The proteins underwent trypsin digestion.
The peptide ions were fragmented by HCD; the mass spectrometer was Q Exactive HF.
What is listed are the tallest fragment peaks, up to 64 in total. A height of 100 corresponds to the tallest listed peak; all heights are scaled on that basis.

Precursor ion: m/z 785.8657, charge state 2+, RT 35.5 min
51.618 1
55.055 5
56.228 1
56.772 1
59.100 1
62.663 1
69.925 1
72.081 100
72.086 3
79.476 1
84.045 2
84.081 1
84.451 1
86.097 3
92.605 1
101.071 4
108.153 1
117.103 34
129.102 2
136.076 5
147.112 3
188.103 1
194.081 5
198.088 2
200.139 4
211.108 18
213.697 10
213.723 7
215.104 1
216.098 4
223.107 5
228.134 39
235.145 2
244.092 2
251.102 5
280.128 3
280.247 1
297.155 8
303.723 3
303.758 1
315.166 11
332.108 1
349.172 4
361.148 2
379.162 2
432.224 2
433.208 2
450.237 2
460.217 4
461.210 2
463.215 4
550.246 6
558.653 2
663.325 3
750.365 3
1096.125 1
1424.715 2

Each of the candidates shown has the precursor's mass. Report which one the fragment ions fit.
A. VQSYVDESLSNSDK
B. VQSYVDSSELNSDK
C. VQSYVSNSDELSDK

VQSYVDESLSNSDK, labeled A. Matched fragment ions of the b and y series: 8 for A, 5 for B and 4 for C.

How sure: 0.99
Labelled peaks: 72.081: immonium V, 84.045: immonium E-H2O, 84.081: immonium K-NH3, 86.097: immonium L/I, 101.071: immonium Q, 129.102: y1-H2O, 136.076: immonium Y, 147.112: y1, 188.103: internal QS-CO, 198.088: internal QS-H2O, 200.139: a2, 211.108: b2-NH3, 215.104: internal VD, 216.098: internal QS, 223.107: internal SY-CO, 228.134: b2, 251.102: internal SY, 297.155: b3-H2O, 315.166: b3, 332.108: internal DES, 349.172: y3, 361.148: internal QSY-H2O, 379.162: internal QSY, 460.217: b4-H2O, 463.215: y4, 550.246: y5, 663.325: y6, 750.365: y7